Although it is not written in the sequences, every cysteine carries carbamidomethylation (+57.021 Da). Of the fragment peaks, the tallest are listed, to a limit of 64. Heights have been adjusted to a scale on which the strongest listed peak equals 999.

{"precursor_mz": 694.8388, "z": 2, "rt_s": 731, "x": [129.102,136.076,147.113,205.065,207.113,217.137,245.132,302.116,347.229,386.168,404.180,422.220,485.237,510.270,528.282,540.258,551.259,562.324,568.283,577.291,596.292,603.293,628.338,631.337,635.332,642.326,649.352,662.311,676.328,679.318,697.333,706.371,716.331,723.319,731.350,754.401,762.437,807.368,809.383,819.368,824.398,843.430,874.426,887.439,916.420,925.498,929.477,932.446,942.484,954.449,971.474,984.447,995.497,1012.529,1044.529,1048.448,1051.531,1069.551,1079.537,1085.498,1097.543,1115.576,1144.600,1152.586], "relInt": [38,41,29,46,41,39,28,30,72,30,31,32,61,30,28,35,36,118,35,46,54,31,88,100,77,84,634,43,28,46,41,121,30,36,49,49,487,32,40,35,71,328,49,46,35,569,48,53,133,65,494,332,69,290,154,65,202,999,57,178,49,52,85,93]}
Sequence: ATM(ox)GSYISSQTVK - 99%
Modified residues: oxidation on M3
Molecular formula: C58H97N15O22S
Monoisotopic mass: 1387.6653 Da
Explained intensity: 49%
Bonds covered: 8 of 12
Protein: Proteasome subunit beta (PPAR00522_LOCUS21067, A0A7S0YSK3)
Location: 79-91
Precursor neutral mass: 1387.663 Da
Order not shown by the fragments: A1-M3, S9-Q10, T11-V12
Explained peaks: 1069.551 is y10, 649.352 is y6, 925.498 is y8, 762.437 is y7, 1012.529 is y9, 562.324 is y5, 631.337 is y6-H2O, 1152.586 is y11-CH4SO, 347.229 is y3, 995.497 is y9-NH3, 205.065 is int M(ox)G, 136.076 is immonium Y, 129.102 is y1-H2O, 404.180 is int SSQT, 302.116 is b3-H2O, 147.113 is y1, 676.328 is b7-CH4SO

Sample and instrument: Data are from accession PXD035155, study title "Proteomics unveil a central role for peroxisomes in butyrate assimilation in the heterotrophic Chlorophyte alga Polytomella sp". organism=Polytomella sp. SAG 198.80. Conditions of this sample: strain: SAG 198.80; material: cells; medium: HBP medium with butyrate (1 gC/L); time: exponential growth phase. Protein digestion was performed with trypsin. Mass spectrometer: Q Exactive HF.